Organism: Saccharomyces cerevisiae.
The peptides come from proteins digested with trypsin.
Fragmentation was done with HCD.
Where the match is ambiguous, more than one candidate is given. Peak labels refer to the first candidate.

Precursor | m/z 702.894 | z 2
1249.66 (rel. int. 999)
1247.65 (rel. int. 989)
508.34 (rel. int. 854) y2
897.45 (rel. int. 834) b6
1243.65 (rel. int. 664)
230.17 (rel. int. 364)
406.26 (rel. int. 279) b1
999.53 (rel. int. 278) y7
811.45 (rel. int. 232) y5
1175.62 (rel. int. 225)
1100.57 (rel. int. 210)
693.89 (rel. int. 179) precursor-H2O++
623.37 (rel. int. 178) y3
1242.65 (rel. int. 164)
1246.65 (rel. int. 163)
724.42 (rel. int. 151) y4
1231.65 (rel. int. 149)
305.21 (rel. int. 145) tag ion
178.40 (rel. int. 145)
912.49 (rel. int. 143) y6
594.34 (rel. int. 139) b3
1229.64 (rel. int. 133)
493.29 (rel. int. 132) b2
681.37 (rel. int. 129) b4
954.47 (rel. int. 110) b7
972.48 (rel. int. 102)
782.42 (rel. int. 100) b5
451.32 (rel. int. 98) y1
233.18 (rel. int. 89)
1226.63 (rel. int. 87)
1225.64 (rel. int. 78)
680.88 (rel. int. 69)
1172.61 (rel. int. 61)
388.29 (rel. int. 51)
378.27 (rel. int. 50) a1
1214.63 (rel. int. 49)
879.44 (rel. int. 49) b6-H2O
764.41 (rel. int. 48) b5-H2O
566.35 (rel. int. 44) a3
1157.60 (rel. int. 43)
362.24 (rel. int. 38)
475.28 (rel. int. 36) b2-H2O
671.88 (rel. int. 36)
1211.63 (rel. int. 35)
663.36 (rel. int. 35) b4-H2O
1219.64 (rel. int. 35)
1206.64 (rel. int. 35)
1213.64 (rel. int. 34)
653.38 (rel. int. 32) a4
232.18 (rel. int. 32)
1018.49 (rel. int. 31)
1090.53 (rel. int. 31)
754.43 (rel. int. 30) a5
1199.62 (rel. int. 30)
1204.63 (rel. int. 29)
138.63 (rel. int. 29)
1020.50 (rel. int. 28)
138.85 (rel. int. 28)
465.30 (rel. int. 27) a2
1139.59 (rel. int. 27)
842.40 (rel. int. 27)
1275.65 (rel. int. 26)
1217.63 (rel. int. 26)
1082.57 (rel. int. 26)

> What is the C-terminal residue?
Residue: lysine (K).

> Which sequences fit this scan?
(tmtpro)-TSTSTDGK(tmtpro)
Est. probability: 99%
Runners-up: -

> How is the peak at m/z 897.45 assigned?
The m/z 897.45 peak is b6, meaning the first 6 residues (TSTSTD), charge 1+.

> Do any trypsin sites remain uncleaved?
Zero missed sites.

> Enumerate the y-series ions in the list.
y1, y2, y3, y4, y5, y6 and y7.

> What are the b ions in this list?
b1, b2, b3, b4, b5, b6 and b7.